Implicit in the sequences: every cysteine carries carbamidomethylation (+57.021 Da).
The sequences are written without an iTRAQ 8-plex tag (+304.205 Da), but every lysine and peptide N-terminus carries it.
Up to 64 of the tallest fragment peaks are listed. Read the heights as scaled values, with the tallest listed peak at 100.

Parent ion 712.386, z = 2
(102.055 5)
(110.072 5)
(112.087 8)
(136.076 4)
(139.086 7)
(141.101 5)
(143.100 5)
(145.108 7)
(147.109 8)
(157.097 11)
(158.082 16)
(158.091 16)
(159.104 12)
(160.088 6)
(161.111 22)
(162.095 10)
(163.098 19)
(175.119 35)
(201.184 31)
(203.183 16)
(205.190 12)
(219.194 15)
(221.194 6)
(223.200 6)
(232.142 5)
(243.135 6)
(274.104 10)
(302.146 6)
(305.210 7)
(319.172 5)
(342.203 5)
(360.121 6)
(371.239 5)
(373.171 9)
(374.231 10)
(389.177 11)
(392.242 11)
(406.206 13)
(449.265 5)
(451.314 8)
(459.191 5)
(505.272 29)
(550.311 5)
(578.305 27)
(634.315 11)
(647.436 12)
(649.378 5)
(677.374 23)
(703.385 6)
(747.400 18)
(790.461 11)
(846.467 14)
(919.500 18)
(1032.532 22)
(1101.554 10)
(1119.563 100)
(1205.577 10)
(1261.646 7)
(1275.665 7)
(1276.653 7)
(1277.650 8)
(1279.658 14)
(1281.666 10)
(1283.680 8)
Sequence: SGQ(deam)VLEVSGSR
Estimated confidence: 99%
Modified residues: deamidation on Q3
Chemical formula: C52[13C]7H102N17[15N]O22
Monoisotopic mass: 1422.7621 Da
Protein match: Vacuolar proton pump subunit B (PHATRDRAFT_24978, B7FQQ8)
Location: 69-79
Protein's organism: Phaeodactylum tricornutum
Measured neutral mass: 1422.757 Da
Stretches of unproven order: G9-S10
Fragment annotation: 175.119 = y1, 319.172 = y3, 406.206 = y4, 505.272 = y5, 634.315 = y6, 747.400 = y7, 846.467 = y8, 1032.532 = y10, 392.242 = b1, 449.265 = b2, 578.305 = b3, 677.374 = b4, 790.461 = b5, 919.500 = b6, 158.091 = y1-NH3, 302.146 = y3-NH3, 389.177 = y4-NH3, 550.311 = a3, 649.378 = a4, 703.385 = prec-H2O 2+, 342.203 = int. Q(deam)VL, 373.171 = int. EVSG, 102.055 = imm(E), 112.087 = imm(R-NH3), 305.210 = intact tag

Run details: The sample analysed here came from Phaeodactylum tricornutum. Sample conditions: material: cells. Peptides were produced with trypsin as the protease. Acquired on LTQ Orbitrap Velos.